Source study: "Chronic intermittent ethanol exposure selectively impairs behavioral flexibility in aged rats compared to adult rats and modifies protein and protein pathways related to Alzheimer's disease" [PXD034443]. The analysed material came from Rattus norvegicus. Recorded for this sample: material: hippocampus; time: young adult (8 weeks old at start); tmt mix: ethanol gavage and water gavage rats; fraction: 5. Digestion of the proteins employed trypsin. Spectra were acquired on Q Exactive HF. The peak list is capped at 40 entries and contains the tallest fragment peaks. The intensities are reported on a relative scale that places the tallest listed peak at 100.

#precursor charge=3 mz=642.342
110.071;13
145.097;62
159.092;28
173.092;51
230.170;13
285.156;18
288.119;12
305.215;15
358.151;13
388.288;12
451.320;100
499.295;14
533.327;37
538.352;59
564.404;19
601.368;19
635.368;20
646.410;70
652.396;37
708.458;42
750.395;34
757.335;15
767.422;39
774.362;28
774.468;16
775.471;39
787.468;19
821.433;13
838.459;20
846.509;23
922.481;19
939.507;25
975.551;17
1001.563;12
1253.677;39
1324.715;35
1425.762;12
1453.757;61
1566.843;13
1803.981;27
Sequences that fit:
- TAMWGNLLVTADNSK(tmtpro)	almost certain, 99%
Modified residues: a TMTpro tag on K15; Chemical formula: C78[13C]7H138N20[15N]2O26S; Backbone bonds with an ion: 8 of 14; Protein: Sodium-driven chloride bicarbonate exchanger (Slc4a10, Q80ZA5); Residues: 1090-1104
Labelled peaks: a(2) 145.097, immonium W 159.092, b(2) 173.092, int. GNL 285.156, int. TAD 288.119, intact tag 305.215, int. WGN 358.151, y(1) 451.320, y(2) 538.352, y(3)-NH3 635.368, y(3) 652.396, y(4)-NH3 750.395, b(7)-NH3 757.335, y(4) 767.422, b(7) 774.362, y(5)-NH3 821.433, y(5) 838.459, y(6)-NH3 922.481, y(6) 939.507